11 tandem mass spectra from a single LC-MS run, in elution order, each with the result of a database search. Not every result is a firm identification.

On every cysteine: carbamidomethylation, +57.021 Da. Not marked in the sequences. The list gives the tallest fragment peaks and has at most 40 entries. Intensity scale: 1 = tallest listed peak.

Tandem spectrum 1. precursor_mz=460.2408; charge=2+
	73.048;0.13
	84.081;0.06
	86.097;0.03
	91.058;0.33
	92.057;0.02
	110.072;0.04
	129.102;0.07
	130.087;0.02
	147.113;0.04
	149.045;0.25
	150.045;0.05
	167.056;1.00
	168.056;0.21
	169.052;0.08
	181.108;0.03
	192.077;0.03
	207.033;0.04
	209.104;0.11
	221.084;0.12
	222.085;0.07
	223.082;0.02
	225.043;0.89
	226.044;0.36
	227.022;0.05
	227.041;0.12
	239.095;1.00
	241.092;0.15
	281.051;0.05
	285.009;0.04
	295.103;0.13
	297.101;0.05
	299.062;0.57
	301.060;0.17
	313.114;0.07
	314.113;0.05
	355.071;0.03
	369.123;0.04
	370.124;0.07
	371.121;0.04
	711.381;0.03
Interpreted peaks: nothing assigned
What it could be: none found
Observed mass: 918.467 Da

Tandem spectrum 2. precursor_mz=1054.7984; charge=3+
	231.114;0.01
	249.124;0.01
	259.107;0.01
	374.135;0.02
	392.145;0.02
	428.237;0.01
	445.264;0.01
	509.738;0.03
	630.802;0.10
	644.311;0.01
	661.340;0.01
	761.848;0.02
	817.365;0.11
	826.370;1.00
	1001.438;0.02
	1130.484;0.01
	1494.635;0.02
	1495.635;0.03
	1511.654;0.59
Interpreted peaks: nothing assigned
What it could be: unknown
Observed mass: 3161.373 Da

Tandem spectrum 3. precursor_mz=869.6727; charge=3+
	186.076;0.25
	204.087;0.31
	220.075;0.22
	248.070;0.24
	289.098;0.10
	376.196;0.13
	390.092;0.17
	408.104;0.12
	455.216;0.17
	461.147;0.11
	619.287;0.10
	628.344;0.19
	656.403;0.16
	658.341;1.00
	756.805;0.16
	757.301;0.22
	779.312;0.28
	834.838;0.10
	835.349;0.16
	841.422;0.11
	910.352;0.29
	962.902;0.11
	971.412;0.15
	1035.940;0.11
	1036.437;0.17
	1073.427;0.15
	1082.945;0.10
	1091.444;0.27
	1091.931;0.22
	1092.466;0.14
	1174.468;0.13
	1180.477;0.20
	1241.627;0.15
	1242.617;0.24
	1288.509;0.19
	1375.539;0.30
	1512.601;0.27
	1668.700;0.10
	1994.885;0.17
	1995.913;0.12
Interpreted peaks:
376.196 y3
619.287 y5
779.312 y6
910.352 y7
1073.427 y8
1174.468 y9
1288.509 y10
1375.539 y11
1512.601 y12
756.805 y12^2+
1668.700 y14
834.838 y14^2+
971.412 y16^2+
1035.940 y17^2+
248.070 b2
408.104 b3
962.902 y16-NH3^2+
1091.444 y18-NH3^2+
390.092 b3-H2O
220.075 a2
289.098 int. CQ
757.301 y12^2+ isotope
1036.437 y17^2+ isotope
What it could be:
- CSCQECLGVHSNTYMCNESNR with an M+1 precursor (secure, 98%)
Observed mass: 2605.996 Da (M+1 peak)

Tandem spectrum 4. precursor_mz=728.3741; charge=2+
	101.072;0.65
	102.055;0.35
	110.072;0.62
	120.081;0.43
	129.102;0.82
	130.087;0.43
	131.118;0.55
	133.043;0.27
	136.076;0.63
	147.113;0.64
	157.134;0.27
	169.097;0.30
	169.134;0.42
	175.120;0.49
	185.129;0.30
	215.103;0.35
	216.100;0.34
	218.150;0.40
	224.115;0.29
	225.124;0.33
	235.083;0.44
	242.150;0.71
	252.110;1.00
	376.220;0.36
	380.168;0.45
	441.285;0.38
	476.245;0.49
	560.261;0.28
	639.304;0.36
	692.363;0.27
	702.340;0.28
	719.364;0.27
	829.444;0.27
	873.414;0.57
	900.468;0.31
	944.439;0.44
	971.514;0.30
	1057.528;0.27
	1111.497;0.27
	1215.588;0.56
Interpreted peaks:
147.113 y1
218.150 y2
376.220 y4
252.110 b2
380.168 b3
129.102 y1-H2O
130.087 y1-NH3
235.083 b2-NH3
224.115 a2
719.364 precursor-NH3^2+
101.072 immonium Q
102.055 immonium E
110.072 immonium H
What it could be:
- NHQWTEGLLSAAK with an M+1 precursor (favoured, 80%)
Observed mass: 1454.734 Da (M+1 peak)

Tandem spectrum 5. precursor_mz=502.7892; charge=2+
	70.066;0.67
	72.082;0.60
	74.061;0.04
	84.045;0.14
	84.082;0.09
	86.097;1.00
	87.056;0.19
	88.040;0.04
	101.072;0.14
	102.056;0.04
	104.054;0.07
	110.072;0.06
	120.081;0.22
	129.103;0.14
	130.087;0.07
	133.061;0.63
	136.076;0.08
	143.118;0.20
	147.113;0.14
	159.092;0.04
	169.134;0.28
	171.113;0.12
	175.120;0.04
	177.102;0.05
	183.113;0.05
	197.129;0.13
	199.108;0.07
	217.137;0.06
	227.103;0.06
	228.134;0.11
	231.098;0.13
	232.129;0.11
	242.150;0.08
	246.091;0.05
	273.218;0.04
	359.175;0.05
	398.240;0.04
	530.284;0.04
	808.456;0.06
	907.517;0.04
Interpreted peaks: nothing assigned
What it could be: unidentified
Observed mass: 1003.564 Da

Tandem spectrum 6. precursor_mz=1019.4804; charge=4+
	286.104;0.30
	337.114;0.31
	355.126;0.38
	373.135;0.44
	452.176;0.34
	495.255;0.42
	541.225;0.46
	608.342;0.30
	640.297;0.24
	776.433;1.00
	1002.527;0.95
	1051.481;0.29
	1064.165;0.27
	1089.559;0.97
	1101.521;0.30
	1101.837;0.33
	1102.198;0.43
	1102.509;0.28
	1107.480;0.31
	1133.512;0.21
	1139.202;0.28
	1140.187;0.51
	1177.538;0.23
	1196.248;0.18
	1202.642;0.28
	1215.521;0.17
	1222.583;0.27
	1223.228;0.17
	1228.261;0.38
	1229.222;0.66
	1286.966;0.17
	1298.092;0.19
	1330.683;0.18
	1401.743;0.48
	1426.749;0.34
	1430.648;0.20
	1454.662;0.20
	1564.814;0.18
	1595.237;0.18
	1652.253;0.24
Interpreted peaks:
495.255 y4
608.342 y5
776.433 y7
1002.527 y9
1089.559 y10
1202.642 y11
1401.743 y13
1564.814 y14
1101.521 y20^2+
1430.648 y25^2+
1595.237 y28^2+
1652.253 y29^2+
1101.837 y29^3+
286.104 b3-H2O
373.135 b4-H2O
541.225 b6-H2O
640.297 b7-H2O
What it could be:
- ESSSPAVINSIEDHDQYVGN[Deamidated]DNHYAQISPEPALSNFK with an M+1 precursor (outside chance, 30%)
- ESSSPAVINSIEDHDQYVGNDN[Deamidated]HYAQISPEPALSNFK with an M+1 precursor (outside chance, 30%)
- ESSSPAVINSIEDHDQYVGNDNHYAQISPEPALSNFK with an M+2 precursor (outside chance, 20%)
A deamidated peptide is hard to tell from a heavier isotope of the unmodified one.
Observed mass: 4073.892 Da (M+1 peak)

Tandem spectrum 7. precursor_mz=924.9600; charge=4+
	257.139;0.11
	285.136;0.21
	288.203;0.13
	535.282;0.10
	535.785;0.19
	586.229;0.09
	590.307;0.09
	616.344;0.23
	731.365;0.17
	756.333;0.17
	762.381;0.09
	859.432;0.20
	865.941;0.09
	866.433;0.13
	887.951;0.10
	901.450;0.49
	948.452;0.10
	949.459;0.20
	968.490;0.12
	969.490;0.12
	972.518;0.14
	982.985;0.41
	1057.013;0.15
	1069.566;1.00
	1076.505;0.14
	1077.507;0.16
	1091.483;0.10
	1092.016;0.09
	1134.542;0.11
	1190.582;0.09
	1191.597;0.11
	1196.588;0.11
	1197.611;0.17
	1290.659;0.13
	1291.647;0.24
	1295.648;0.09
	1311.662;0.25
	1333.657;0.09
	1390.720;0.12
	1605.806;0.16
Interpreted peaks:
288.203 y2
616.344 y5
731.365 y6
859.432 y7
972.518 y8
1069.566 y9
535.282 y9^2+
1197.611 y10
1311.662 y11
866.433 y15^2+
285.136 b2
586.229 b5
756.333 b7
968.490 b9
1196.588 b11
1333.657 b12
865.941 b17^2+
901.450 b18^2+
982.985 b19^2+
590.307 y10-H2O^2+
1291.647 y24-NH3^2+
1134.542 b22-H2O^2+
257.139 a2
535.785 y9^2+ isotope
969.490 b9 isotope
What it could be:
- HFADDAVLVEVHPSVGGAYFSSVNQPLQDQAEIR with an M+1 precursor (secure, 98%)
Observed mass: 3695.811 Da (M+1 peak)

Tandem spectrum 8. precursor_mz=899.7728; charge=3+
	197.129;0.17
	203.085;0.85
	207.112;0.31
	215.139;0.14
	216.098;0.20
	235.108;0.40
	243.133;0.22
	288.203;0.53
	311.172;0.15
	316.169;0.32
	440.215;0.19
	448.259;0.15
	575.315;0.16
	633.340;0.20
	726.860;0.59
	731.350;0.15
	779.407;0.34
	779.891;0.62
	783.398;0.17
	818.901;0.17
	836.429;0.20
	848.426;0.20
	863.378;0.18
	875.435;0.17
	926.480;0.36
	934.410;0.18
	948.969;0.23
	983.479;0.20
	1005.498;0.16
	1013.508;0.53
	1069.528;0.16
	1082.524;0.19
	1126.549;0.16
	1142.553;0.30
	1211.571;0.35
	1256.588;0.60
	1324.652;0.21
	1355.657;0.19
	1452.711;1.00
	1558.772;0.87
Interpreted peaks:
448.259 y4
633.340 y6
848.426 y8
1082.524 y10
1211.571 y11
1324.652 y12
1558.772 y14
779.891 y14^2+
836.429 y15^2+
983.479 y17^2+
1069.528 y19^2+
1126.549 y20^2+
203.085 b2
316.169 b3
731.350 b7
What it could be:
- MALENTAYMLPHIESFSQGQGMIK with an M+1 precursor (secure, 99%)
Observed mass: 2696.297 Da (M+1 peak)

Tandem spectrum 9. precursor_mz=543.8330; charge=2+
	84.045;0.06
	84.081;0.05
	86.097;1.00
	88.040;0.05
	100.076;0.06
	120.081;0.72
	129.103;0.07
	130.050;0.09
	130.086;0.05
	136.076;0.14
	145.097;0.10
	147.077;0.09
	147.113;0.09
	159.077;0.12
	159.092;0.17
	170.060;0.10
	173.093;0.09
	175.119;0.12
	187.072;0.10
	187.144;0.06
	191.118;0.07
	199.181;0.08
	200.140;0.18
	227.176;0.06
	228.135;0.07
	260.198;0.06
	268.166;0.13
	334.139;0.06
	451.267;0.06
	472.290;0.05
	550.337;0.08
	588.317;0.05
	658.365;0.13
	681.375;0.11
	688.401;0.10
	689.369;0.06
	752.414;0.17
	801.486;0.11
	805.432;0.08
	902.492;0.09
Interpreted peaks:
147.113 y1
260.198 y2
688.401 y5
801.486 y6
173.093 b2
129.103 y1-H2O
130.086 y1-NH3
268.166 b3-H2O
145.097 a2
84.045 immonium E-H2O
84.081 immonium K-NH3
86.097 immonium L/I
159.092 immonium W
What it could be:
- ATLLLEWIK (secure, 99%)
Observed mass: 1085.651 Da

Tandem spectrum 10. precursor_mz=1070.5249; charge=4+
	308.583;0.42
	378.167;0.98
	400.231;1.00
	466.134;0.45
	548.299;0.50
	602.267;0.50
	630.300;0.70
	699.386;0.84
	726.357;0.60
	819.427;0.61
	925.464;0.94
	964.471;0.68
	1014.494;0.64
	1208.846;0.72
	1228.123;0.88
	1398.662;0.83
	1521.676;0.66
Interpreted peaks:
400.231 y3
699.386 y6
964.471 y16^2+
378.167 b3
What it could be:
- VDYVDFVNSAQTQDQLEANLVMLYQNAEEHLAVEPQR with an M+2 precursor (uncertain, 50%)
Observed mass: 4278.070 Da (M+2 peak)

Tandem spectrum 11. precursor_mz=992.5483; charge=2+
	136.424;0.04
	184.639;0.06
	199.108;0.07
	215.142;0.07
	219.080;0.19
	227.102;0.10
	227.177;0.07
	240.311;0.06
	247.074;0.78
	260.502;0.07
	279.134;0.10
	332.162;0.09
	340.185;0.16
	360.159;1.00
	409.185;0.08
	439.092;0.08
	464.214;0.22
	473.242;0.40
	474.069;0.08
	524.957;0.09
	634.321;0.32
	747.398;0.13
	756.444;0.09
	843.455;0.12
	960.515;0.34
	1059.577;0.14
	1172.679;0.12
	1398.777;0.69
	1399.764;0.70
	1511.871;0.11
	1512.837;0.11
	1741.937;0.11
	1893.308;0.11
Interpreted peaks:
464.214 y4
634.321 y6
747.398 y7
960.515 y10
1059.577 y11
1172.679 y12
1398.777 y14
1511.871 y15
247.074 b2
360.159 b3
473.242 b4
219.080 a2
332.162 a3
199.108 int. PE-CO
227.102 int. PE
227.177 int. II
340.185 int. LPE
What it could be:
- DMIILPELVGGVIGIYN[Ammonia-loss]GK (favoured, 70%)
Observed mass: 1983.082 Da

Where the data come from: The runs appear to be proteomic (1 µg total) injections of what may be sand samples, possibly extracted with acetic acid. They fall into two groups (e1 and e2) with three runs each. Proteins were subjected to digestion with trypsin. Fragmentation | HCD.